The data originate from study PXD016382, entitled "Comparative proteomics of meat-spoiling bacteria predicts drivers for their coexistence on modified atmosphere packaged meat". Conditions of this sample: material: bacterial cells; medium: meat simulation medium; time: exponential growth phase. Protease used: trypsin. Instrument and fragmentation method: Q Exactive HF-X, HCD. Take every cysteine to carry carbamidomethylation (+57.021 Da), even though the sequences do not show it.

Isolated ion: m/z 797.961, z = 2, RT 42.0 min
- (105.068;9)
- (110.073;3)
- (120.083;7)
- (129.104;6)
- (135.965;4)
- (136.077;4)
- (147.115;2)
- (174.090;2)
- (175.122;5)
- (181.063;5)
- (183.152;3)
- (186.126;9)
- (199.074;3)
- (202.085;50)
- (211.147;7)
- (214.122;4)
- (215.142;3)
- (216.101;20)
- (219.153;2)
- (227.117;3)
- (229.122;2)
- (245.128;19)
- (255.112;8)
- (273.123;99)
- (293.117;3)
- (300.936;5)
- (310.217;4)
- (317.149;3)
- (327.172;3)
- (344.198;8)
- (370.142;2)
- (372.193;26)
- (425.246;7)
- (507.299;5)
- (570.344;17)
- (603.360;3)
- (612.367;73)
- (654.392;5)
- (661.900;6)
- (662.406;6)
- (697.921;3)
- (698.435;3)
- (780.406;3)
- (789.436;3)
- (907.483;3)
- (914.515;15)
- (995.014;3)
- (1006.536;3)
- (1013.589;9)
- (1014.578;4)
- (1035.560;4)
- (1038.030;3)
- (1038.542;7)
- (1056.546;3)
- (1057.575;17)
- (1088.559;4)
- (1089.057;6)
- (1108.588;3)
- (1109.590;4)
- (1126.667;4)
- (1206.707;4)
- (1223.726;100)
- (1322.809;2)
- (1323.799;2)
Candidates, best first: {"NSAVPLVDTKPLNAR": "confident, 99%"}
Molecular formula: C69H119N21O22
Theoretical neutral mass: 1593.8839 Da
Share of listed intensity explained: 74%
Bonds covered: 9 of 14
Protein match: 2,3,4,5-tetrahydropyridine-2,6-dicarboxylate N-acetyltransferase (dapD, A0AAW9JUV0)
Order not fixed by the main ion series: N1-S2, D8-T9, P11-A14
Ion assignments:
174.090,a2
175.122,y1
183.152,internal-PL-CO
202.085,b2
211.147,internal-PL
245.128,a3
255.112,b3-H2O
273.123,b3
310.217,internal-VPL
344.198,a4
372.193,b4
425.246,internal-PLVD
507.299,y9 2+
570.344,y5
603.360,y11-H2O 2+
612.367,y11 2+
654.392,internal-PLVDTK
661.900,y12 2+
662.406,y12 2+ iso1
698.435,y6
914.515,y8
1013.589,y9
1126.667,y10
1206.707,y11-NH3
1223.726,y11
1322.809,y12